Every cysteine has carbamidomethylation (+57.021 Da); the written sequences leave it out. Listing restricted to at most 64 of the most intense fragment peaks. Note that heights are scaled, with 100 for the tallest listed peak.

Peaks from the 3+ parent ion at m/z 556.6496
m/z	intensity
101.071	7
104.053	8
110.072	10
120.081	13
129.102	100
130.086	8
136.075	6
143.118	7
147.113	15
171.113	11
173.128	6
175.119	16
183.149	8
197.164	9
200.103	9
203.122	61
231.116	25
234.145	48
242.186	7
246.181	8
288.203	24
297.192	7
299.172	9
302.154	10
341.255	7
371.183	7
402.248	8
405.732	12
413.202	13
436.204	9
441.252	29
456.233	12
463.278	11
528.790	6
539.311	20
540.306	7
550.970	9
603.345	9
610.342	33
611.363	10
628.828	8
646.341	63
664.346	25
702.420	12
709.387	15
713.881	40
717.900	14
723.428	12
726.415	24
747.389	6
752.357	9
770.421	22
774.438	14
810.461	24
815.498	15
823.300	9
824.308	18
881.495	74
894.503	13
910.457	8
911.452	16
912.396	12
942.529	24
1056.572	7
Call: KLVAAENPAKPLSDSK
Probability correct: 0.99
Mods: none; Formula: C73H126N20O24; Monoisotopic mass: 1666.9254 Da; Explained intensity: 45%; Neutral mass: 1666.927 Da; Residues the ladder does not order: A5-E6, P8-A9, P11-L12, S13-D14
Peak assignments: y1-H2O (129.102), y1-NH3 (130.086), y1 (147.113), y2 (234.145), b2 (242.186), internal PAK (297.192), b3 (341.255), internal PLSD (413.202), y4 (436.204), y10++ (528.790), precursor-NH3+++ (550.970), y12++ (628.828), y6 (646.341), y13++ (664.346), b7-NH3 (709.387), y14++ (713.881), b14++ (717.900), b7 (726.415), y15++ (770.421), y7 (774.438), b9 (894.503), y9 (942.529), y10 (1056.572)

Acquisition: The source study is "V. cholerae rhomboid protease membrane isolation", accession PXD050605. The specimen is from Vibrio cholerae O1 biovar El Tor str. N16961. Proteolytic enzyme: trypsin. Instrument for these spectra: Orbitrap Fusion Lumos.